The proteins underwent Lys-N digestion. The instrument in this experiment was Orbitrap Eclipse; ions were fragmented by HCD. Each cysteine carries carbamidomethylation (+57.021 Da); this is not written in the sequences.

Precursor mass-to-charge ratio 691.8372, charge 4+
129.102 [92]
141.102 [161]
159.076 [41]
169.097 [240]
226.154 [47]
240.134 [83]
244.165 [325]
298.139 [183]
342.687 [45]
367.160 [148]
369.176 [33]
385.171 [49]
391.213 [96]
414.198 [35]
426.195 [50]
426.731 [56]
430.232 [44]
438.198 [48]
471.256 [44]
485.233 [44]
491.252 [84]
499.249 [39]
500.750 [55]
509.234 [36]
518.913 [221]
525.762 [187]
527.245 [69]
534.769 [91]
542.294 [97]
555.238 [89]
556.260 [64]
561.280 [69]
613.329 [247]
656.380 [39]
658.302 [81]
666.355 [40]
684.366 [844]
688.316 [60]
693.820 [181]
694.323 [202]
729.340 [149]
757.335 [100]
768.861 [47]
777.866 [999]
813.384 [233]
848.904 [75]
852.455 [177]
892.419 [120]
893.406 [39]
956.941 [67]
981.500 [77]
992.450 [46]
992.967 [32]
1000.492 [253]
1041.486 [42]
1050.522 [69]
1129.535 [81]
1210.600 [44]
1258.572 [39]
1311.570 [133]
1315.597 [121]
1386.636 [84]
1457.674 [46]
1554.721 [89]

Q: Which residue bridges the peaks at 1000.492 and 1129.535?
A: The match is glutamate (E): gap 129.043, residue mass 129.043.

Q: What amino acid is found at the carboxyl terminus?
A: Lysine, symbol K.

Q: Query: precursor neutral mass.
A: The calculation (m/z − 1.00728) × 4 returns 2763.320 Da.

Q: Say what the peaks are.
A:
244.165	y2 +PK
430.232	y4 +GE
688.316	y6 +EE
1000.492	y9 +PSK
500.750	y9²⁺
1129.535	y10 +E
1258.572	y11 +E
1315.597	y12 +G
658.302	y12²⁺
1386.636	y13 +A
693.820	y13²⁺
1457.674	y14 +A
729.340	y14²⁺
1554.721	y15 +P
777.866	y15²⁺
518.913	y15³⁺
813.384	y16²⁺ +A
848.904	y17²⁺ +A
892.419	y18²⁺ +S
956.941	y19²⁺ +E
992.450	y20²⁺ +A
694.323	y21³⁺ +P
471.256	b5
542.294	b6 +A
613.329	b7 +A
684.366	b8 +A
342.687	b8²⁺
391.213	b9²⁺ +P
852.455	b10 +A
426.731	b10²⁺
981.500	b11 +E
491.252	b11²⁺
534.769	b12²⁺ +S
1210.600	b14 +AA
129.102	y1-H2O
226.154	y2-H2O
556.260	y10-H2O²⁺
768.861	y15-H2O²⁺
666.355	b8-H2O
1050.522	b12-H2O
525.762	b12-H2O²⁺
561.280	b13-H2O²⁺
141.102	internal AP-CO
159.076	internal SA
169.097	internal AP
240.134	internal AAP
298.139	internal PAE
369.176	internal APAE
385.171	internal PAES
426.195	internal PAAGE
527.245	internal PAESAA
555.238	internal PAAGEE

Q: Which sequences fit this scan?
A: KAAEAAAAPAESAAPAAGEEPSKEEGEPK
Certainty: firm, 99%

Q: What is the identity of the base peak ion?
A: The peak at m/z 777.866 comes from y15²⁺, that is, the last 15 residues (PAAGEEPSKEEGEPK), charge 2+.

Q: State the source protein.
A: Brain acid soluble protein 1 (BASP1, P80723), residues 121 to 149.

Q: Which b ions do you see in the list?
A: b5, b6, b7, b8, b9, b10, b11, b12 and b14.

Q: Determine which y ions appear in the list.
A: y2, y4, y6, y9, y10, y11, y12, y13, y14, y15, y16, y17, y18, y19, y20 and y21.